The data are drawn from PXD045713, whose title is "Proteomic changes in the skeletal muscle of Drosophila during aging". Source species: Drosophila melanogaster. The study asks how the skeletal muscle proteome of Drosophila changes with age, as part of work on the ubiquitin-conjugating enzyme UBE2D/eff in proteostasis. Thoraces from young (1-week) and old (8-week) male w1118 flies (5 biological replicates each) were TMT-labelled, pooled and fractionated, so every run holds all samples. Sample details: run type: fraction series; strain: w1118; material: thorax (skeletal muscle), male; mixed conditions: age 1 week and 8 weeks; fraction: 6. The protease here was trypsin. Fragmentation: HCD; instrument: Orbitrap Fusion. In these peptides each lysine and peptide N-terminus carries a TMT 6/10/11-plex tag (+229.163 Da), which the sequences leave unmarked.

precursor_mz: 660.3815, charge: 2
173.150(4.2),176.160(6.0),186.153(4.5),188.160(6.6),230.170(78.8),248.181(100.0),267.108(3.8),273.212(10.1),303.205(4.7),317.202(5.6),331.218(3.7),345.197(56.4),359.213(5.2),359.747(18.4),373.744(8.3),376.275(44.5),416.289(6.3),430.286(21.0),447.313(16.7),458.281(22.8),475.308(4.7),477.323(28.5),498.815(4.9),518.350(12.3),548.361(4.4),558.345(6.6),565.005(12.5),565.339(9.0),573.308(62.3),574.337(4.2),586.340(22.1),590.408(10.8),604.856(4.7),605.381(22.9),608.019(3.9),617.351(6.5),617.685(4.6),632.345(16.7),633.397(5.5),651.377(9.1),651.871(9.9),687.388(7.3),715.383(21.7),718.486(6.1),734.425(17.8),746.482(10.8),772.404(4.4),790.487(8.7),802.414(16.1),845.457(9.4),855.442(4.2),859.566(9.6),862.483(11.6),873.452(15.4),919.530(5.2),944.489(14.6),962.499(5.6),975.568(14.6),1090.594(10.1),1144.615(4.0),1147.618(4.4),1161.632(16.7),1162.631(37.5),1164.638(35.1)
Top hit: DLQESAAK, very strong, 99%
Molecular formula: C51[13C]8H100N12[15N]2O19 | Calculated mass: 1318.7498 Da | Precursor mass error: -1.0 ppm | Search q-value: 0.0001 | Protein match: LD40944p (anon-WO0140519.201, Q7K4G8) | Protein's organism: Drosophila melanogaster | Observed mass: 1318.748 Da
Annotation: y1 (376.275), y2 (447.313), y3 (518.350), y4 (605.381), y5 (734.425), y6 (862.483), y7 (975.568), b1 (345.197), b2 (458.281), b3 (586.340), b4 (715.383), b5 (802.414), b6 (873.452), b7 (944.489), y6-NH3 (845.457), b6-H2O (855.442), a1 (317.202), a2 (430.286), a3 (558.345), a4 (687.388), parent-H2O^2 (651.377), parent-NH3^2 (651.871), intact tag (230.170)